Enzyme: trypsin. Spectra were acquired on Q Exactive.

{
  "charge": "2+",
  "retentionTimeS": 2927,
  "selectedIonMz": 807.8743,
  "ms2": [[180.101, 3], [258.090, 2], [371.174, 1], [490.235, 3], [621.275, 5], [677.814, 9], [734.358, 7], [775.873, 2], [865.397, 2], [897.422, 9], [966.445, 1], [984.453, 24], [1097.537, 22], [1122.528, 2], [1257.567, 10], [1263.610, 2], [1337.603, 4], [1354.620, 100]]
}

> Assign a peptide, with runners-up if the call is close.
LM(ox)PC(cam)LSYLMGGSNR (confidence 0.99)

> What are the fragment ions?
internal-PC(cam) at 258.09, internal-PC(cam)L at 371.17, y5 at 490.24, y6 at 621.28, y12 2+ at 677.81, y7 at 734.36, parent-CH4SO 2+ at 775.87, y8 at 897.42, y9-H2O at 966.45, y9 at 984.45, y10 at 1097.54, y11 at 1257.57, y12-NH3 at 1337.60, y12 at 1354.62

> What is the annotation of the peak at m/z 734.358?
m/z 734.358 corresponds to y7, i.e. the last 7 residues (LMGGSNR), charge 1+.